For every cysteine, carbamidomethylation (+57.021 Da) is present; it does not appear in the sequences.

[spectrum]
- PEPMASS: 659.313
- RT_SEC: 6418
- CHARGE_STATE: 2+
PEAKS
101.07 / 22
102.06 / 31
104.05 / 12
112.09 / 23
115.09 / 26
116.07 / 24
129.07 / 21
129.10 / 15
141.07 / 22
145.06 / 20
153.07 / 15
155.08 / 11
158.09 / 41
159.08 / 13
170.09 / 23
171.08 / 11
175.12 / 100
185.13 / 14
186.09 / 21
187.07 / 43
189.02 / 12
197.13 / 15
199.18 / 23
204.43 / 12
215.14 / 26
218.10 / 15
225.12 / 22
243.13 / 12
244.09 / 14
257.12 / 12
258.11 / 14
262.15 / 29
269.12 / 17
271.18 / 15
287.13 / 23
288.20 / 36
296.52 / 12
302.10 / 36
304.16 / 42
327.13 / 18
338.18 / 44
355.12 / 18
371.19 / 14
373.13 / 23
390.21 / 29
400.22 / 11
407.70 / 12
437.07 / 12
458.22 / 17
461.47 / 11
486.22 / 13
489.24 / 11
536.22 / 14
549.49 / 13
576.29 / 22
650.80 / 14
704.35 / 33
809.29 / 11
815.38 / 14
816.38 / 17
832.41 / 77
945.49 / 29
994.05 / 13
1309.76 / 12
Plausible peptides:
- AN(+0.98)GEIQQWQSR - almost certain
PTMs: deamidation on N2; Theoretical neutral mass: 1316.6109 Da; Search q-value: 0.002; Measured neutral mass: 1316.611 Da; Stretches of unproven order: A1-N2
Peak labels: 175.12 (y1), 832.41 (y6), 187.07 (b2), 158.09 (y1-NH3), 302.10 (internal-N(+0.98)GE), 704.35 (y5), 102.06 (imm. E), 390.21 (y3), 945.49 (y7), 262.15 (y2), 112.09 (imm. R-NH3), 373.13 (b4), 101.07 (imm. Q), 576.29 (y4), 355.12 (b4-H2O), 458.22 (a5), 244.09 (b3), 650.80 (precursor-NH3 2+), 815.38 (y6-NH3), 371.19 (internal-EIQ), 486.22 (b5), 159.08 (a2), 407.70 (y6-H2O 2+)

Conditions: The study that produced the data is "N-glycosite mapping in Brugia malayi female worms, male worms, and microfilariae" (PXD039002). Source organism: Brugia malayi. Recorded for this sample: material: whole worms; time: adult male; treatment: PNGase F deglycosylation in 18O water; extract: total tryptic peptides (no enrichment). Protease: trypsin. Measured on Q Exactive.